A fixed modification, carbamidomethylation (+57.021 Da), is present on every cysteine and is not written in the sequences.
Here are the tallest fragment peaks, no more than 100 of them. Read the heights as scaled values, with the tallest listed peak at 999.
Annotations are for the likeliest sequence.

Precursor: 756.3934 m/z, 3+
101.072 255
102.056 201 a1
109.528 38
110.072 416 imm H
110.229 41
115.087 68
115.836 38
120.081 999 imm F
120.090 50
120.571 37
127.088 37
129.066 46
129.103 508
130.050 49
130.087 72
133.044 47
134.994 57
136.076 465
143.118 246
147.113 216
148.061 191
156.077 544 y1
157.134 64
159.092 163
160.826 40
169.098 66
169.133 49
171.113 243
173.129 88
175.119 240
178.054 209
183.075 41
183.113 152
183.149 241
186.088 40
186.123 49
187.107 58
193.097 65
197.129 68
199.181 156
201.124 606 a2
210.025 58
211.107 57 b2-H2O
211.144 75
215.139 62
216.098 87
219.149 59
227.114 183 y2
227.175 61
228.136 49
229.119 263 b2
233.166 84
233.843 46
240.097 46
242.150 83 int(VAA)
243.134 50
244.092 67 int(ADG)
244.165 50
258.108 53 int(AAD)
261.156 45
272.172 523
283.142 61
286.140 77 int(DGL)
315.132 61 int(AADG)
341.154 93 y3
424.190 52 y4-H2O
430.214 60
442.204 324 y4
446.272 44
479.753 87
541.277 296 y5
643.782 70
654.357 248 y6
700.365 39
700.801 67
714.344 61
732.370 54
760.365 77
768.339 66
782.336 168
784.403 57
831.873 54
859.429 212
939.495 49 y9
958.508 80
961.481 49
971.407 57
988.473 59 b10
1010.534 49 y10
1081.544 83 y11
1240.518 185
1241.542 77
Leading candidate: EVPISNGSGFVVAADGLIVTNAH (prob. 99%)
Modified residues: none
Calculated mass: 2266.1594 Da
Intensity explained: 40%

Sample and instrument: The sample was sourced from Homo sapiens. Sample conditions: material: colon tissue; method: LC-MS/MS, Q Exactive HF. Dissociation method: HCD.